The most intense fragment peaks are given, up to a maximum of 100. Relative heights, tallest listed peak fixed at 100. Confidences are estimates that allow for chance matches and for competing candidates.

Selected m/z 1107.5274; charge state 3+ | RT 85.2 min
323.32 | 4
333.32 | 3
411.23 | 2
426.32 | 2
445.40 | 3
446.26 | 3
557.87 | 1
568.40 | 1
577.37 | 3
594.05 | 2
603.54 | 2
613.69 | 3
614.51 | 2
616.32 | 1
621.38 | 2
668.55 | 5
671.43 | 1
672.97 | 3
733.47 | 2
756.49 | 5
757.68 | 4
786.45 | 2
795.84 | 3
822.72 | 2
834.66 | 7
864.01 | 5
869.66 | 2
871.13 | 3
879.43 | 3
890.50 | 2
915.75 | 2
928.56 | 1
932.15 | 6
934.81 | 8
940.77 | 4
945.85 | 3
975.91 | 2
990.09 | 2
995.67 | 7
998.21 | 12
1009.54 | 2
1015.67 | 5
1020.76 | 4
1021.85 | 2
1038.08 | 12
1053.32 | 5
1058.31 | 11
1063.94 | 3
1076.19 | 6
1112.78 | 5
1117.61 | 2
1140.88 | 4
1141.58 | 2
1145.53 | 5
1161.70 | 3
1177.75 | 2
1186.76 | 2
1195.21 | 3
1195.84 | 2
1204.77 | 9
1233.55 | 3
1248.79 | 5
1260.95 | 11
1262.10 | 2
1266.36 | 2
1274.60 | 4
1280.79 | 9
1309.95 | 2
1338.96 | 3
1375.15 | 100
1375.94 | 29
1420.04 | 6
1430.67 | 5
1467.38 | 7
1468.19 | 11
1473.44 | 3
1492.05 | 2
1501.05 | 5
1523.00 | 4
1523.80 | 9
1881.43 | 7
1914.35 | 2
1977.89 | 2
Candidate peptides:
  MQQGQPMIILGEDSQRTSGQDAQSMNITAGK (prob. 99%)
Mods: none; Chemical formula: C134H226N42O50S3; Share of listed intensity explained: 35%; Cleavages seen: 7 of 30; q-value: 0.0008; Source protein: Thermosome subunit 1 (cct1, O30561); Neutral mass: 3319.560 Da; Residues whose order the peaks leave open: M1-Q3, G4-Q5, P6-M7, I8-E12, S14-I27, A29-K31
Peak assignments: y26++ (1375.15); y19++ (998.21); y30-NH3+++ or y30-H2O+++ (1058.31); y24++ (1260.95); b28++ (1523.80); y28++ (1467.38); y18++ (940.77); b27++ (1473.44); y11-H2O+ (1117.61)

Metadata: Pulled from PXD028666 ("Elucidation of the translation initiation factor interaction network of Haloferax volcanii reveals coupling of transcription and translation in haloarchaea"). The sample analysed here came from Haloferax volcanii. The sample: material: cytoplasmic extract, nickel affinity eluate; extract: His6-tag co-affinity isolation, tryptic digest. Digestion of the proteins employed trypsin. MS instrument: LTQ Orbitrap Velos | fragmentation: CID. Low-resolution MS/MS; allow 0.5 m/z on fragment masses.